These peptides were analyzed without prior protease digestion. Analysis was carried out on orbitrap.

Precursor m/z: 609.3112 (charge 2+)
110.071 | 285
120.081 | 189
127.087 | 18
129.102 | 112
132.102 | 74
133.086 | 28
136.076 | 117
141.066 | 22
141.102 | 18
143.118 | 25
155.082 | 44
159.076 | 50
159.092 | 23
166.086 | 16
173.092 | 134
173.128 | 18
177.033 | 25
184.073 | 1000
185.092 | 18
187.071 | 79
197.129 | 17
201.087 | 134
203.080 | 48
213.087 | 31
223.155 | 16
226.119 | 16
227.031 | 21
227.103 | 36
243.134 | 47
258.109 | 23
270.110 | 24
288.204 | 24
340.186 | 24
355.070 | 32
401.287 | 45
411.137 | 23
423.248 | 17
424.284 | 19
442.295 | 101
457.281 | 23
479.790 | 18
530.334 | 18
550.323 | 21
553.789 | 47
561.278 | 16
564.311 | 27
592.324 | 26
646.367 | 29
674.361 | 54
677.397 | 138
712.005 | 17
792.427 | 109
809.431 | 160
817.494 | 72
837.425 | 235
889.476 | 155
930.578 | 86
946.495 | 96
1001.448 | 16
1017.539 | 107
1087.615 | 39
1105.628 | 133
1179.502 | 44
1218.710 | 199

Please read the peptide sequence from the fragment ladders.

From precursor m/z 609.3112 and charge 2+, the neutral mass comes to 1216.608 Da.

The y-ion series, read from the C-terminus, with a start of 19.018 (water plus a proton):
y1 132.102: +113.084 = L/I
y2 288.204: +156.102 = R
y3 401.287: +113.083 = L/I
y4 530.334: +129.047 = E
y5 677.397: +147.063 = F
y6 792.427: +115.030 = D
y7 889.476: +97.049 = P
y8 946.495: +57.019 = G
y9 1017.539: +71.044 = A
Last y ion to whole peptide (MH+): 200.08 = a gap (could be A + E, or C + P, in either order)

So far the sequence reads [gap 200.08]AGPDFELRL, with masses in place of the unread parts. Read L as L or I.

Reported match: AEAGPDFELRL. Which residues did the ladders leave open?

200.08 = AE (calculated 200.080)
Its calculated mass is 1216.609 Da, and the precursor gives 1216.608.

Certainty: very high, 99%
Peak annotations:
| m/z | ion |
|---|---|
| 132.10 | y1 |
| 288.20 | y2 |
| 401.29 | y3 |
| 530.33 | y4 |
| 677.40 | y5 |
| 792.43 | y6 |
| 889.48 | y7 |
| 946.50 | y8 |
| 1017.54 | y9 |
| 201.09 | b2 |
| 173.09 | a2 |
| 226.12 | int. AGP |
| 258.11 | int. EAG |
| 270.11 | int. GPD |
| 120.08 | Imm-F |